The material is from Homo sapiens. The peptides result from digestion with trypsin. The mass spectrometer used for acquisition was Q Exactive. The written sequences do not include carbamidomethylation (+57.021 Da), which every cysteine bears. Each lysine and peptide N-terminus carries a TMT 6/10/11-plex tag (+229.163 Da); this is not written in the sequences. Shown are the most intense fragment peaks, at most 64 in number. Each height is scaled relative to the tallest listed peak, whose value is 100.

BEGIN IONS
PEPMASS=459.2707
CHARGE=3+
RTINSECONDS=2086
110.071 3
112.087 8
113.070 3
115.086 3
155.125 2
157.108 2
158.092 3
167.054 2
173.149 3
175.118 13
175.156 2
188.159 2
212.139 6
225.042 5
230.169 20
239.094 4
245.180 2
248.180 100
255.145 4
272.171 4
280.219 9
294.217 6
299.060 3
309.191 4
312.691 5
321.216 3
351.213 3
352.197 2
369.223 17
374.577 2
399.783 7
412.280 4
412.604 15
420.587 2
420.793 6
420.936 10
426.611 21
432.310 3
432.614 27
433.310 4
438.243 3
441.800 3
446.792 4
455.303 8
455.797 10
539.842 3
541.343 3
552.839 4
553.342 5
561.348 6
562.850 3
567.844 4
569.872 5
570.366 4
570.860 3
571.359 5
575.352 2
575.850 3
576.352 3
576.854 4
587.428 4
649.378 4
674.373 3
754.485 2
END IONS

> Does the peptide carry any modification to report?
Yes. On the peptide: phosphorylation on S4.

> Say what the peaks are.
| m/z | ion |
|---|---|
| 112.087 | imm R-NH3 |
| 157.108 | y1-H2O+ |
| 158.092 | y1-NH3+ |
| 175.118 | y1+ |
| 230.169 | whole tag |
| 255.145 | y2-NH3+ |
| 272.171 | y2+ |
| 294.217 | b1++ |
| 351.213 | y3-H2O+ |
| 352.197 | y3-NH3+ |
| 369.223 | y3+ |
| 412.280 | b3-NH3++ |
| 420.793 | b3++ |
| 426.611 | precursor-H3PO4+++ |
| 438.243 | y4-H3PO4+ |
| 455.303 | b4-H3PO4++ |
| 587.428 | b1+ |

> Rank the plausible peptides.
KPRS[Phospho]PPR (0.99)

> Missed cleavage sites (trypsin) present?
1, C-terminal to R3.